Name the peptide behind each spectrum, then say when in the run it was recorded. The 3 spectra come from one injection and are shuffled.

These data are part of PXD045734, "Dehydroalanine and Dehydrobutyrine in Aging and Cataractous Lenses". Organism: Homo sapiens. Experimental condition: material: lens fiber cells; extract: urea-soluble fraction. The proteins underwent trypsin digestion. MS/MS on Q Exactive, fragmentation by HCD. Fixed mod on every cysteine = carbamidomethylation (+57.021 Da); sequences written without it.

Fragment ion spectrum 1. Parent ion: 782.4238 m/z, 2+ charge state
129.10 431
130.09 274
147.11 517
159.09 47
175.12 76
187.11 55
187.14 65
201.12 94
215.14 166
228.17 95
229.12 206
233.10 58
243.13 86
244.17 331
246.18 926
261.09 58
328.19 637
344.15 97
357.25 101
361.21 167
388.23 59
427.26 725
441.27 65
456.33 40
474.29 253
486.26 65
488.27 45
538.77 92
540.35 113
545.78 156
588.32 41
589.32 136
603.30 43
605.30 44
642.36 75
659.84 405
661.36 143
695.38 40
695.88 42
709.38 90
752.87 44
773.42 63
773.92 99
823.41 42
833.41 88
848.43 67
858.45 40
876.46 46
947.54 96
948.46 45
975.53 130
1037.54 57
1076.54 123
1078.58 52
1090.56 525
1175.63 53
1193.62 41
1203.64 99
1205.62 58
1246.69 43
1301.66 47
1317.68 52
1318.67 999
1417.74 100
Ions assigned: 1318.67 -> b11, 246.18 -> y2, 328.19 -> int VN(+0.98)L, 1090.56 -> b9, 147.11 -> y1, 129.10 -> y1-H2O, 659.84 -> b11++, 130.09 -> y1-NH3, 474.29 -> y4, 229.12 -> int N(+0.98)L, 361.21 -> y3, 215.14 -> a2, 545.78 -> b9++, 661.36 -> y11++, 589.32 -> y5, 975.53 -> b8, 1417.74 -> b12, 773.92 -> precursor-NH3++, 1203.64 -> b10, 344.15 -> int N(+0.98)LD, 947.54 -> a8, 228.17 -> y2-H2O, 201.12 -> int N(+0.98)L-CO, 709.38 -> b12++, 243.13 -> b2, 642.36 -> b5, 486.26 -> b4, 773.42 -> precursor-H2O++, 187.11 -> int SV, 876.46 -> b7, 488.27 -> b8++, 1193.62 -> y10, 858.45 -> b7-H2O
Candidates, best first: {"LEKDRFSVN(+0.98)LDVK": "confident, 99%"}
Recorded at 32.3 min

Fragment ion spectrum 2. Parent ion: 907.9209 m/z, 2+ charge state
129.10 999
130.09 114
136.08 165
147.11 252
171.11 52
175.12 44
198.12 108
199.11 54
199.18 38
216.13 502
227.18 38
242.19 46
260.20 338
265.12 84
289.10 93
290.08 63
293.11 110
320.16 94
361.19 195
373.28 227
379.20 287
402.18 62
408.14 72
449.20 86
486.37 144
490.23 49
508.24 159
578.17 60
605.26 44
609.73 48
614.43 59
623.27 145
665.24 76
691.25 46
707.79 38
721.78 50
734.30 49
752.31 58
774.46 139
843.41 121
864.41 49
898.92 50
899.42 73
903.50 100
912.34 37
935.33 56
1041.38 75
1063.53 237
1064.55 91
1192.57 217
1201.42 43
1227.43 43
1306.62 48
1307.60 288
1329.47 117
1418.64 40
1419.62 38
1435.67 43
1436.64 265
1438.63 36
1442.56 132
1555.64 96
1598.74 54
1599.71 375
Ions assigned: 129.10 -> y1-H2O, 216.13 -> b2, 1599.71 -> y12, 260.20 -> y2, 1307.60 -> y10, 379.20 -> b3, 1436.64 -> y11, 147.11 -> y1, 1063.53 -> y8, 373.28 -> y3, 1192.57 -> y9, 361.19 -> b3-H2O, 136.08 -> immonium Y, 508.24 -> b4, 623.27 -> b5, 486.37 -> y4, 774.46 -> y6, 1442.56 -> b11, 1329.47 -> b10, 130.09 -> y1-NH3, 293.11 -> int YE, 198.12 -> b2-H2O, 903.50 -> y7, 1555.64 -> b12, 289.10 -> int CQ, 265.12 -> int YE-CO, 665.24 -> b10++, 1041.38 -> b8, 899.42 -> precursor-NH3++, 408.14 -> int YEN(+0.98), 290.08 -> int EC, 402.18 -> int CQL, 578.17 -> int CECQ, 614.43 -> y5, 752.31 -> b6, 199.11 -> b2-NH3, 898.92 -> precursor-H2O++, 721.78 -> b11++, 734.30 -> b6-H2O, 864.41 -> y13++, 490.23 -> b4-H2O, 242.19 -> y2-H2O, 605.26 -> b5-H2O, 1201.42 -> b9, 1418.64 -> y11-H2O, 227.18 -> int LL, 1419.62 -> y11-NH3, 199.18 -> int LL-CO, 912.34 -> b7
Candidates, best first: {"SKYEN(+0.98)ECECQLLLK": "confident, 99%"}
Recorded at 31.6 min

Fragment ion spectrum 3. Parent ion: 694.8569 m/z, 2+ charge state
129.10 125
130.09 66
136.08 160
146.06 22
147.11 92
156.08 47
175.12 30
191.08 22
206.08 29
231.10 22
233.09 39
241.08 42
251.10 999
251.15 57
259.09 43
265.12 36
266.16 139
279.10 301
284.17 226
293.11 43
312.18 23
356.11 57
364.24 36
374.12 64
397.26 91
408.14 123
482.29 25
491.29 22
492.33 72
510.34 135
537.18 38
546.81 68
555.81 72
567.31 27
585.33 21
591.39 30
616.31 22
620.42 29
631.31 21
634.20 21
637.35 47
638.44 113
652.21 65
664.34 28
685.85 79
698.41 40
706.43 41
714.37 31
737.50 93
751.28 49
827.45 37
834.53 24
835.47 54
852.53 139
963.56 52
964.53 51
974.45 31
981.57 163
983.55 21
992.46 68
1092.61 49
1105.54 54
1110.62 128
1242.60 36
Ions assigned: 251.10 -> a2, 279.10 -> b2, 284.17 -> y2, 981.57 -> y8, 136.08 -> immonium Y, 852.53 -> y7, 266.16 -> y2-H2O, 510.34 -> y4, 1110.62 -> y9, 129.10 -> y1-H2O, 408.14 -> b3, 638.44 -> y5, 737.50 -> y6, 147.11 -> y1, 397.26 -> y3, 685.85 -> precursor-H2O++, 492.33 -> y4-H2O, 555.81 -> y9++, 546.81 -> y9-H2O++, 992.46 -> b8, 130.09 -> y1-NH3, 652.21 -> b5, 374.12 -> int EED, 251.15 -> int LH, 356.11 -> int EED-H2O, 1105.54 -> b9, 963.56 -> y8-H2O, 751.28 -> b6, 1092.61 -> y9-H2O, 637.35 -> y10++, 293.11 -> int YE, 259.09 -> int EE, 241.08 -> int EE-H2O, 537.18 -> b4, 364.24 -> int LLH, 265.12 -> int YE-CO, 1242.60 -> b10, 974.45 -> b8-H2O, 482.29 -> y8-H2O++, 834.53 -> y7-H2O, 231.10 -> int EE-CO, 491.29 -> y8++, 634.20 -> b5-H2O
Candidates, best first: {"N(+0.98)YEEDVKLLHK": "confident, 99%"}
Recorded at 29.0 min